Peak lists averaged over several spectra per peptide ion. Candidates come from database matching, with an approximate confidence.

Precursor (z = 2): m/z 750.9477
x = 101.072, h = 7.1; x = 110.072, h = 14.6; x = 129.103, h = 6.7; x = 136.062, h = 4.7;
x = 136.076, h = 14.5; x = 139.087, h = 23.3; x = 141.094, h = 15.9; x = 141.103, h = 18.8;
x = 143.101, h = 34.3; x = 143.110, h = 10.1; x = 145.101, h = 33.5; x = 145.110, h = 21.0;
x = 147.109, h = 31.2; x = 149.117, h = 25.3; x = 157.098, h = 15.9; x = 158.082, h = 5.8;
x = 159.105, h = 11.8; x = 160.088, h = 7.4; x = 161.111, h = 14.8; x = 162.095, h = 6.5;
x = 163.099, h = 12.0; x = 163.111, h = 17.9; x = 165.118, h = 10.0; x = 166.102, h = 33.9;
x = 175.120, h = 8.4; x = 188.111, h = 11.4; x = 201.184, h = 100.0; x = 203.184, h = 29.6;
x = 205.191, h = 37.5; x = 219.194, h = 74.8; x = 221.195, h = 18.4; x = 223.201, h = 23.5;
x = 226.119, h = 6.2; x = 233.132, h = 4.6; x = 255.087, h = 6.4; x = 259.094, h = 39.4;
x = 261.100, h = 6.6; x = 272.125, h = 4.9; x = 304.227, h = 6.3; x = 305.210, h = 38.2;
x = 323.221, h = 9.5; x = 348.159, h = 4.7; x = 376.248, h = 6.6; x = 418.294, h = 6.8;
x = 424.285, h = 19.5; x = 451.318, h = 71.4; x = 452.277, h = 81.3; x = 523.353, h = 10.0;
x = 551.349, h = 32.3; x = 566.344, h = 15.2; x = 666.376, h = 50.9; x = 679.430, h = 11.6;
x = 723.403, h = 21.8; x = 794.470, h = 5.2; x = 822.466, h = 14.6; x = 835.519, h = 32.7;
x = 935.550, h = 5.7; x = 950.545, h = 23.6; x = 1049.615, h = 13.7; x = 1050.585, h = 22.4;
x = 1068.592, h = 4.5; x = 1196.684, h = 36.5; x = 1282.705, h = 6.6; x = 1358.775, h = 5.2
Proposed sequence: (+304.21)-FVN(+0.98)GVLDK(+304.21)
Estimated probability: 0.99
Could also be: -
Chemical formula: C55[13C]14H113N15[15N]2O19 | Protein: Transcription antitermination protein NusB (nusB, P0A780) | Residues: 122-129
Peak identities: 272.125 VN(+0.98)G internal, 305.210 whole tag, 424.285 a1, 451.318 y1, 452.277 b1, 523.353 a2, 551.349 b2, 566.344 y2, 666.376 b3, 679.430 y3, 723.403 b4, 794.470 a5, 822.466 b5, 835.519 y5, 935.550 b6, 950.545 y6, 1049.615 y7, 1050.585 b7

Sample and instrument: Source species: Escherichia coli. Fragmentation method: HCD.